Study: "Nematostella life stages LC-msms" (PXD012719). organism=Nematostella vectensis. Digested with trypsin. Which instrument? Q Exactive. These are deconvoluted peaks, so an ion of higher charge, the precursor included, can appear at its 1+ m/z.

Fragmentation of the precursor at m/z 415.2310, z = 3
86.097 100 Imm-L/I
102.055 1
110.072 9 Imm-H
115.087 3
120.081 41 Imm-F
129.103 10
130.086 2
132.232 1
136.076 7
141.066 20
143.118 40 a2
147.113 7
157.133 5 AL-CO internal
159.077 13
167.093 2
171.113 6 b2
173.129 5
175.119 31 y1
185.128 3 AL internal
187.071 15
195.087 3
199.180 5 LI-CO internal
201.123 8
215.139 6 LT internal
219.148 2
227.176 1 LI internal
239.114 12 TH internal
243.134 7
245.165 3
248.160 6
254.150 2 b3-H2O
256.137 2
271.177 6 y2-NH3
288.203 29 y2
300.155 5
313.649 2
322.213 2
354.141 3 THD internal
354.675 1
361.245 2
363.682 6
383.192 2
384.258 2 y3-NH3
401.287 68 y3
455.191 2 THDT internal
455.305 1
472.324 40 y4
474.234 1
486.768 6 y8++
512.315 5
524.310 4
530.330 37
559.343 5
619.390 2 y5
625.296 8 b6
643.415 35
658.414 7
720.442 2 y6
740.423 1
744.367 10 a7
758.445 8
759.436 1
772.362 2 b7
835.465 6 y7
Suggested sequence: GLTHDTFALIR
Posterior probability: 0.99
Could also be: -
Modifications: none
Formula: C56H90N16O16
Monoisotopic mass: 1242.6721 Da
Precursor error: -0.7 ppm
Matched intensity: 65%
Backbone bonds with an ion: 9 of 10
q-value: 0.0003
Protein match: L-type lectin-like domain-containing protein (NEMVEDRAFT_v1g82673, A7RII2)
Residues: 179-189
Order taken from the database: G1-L2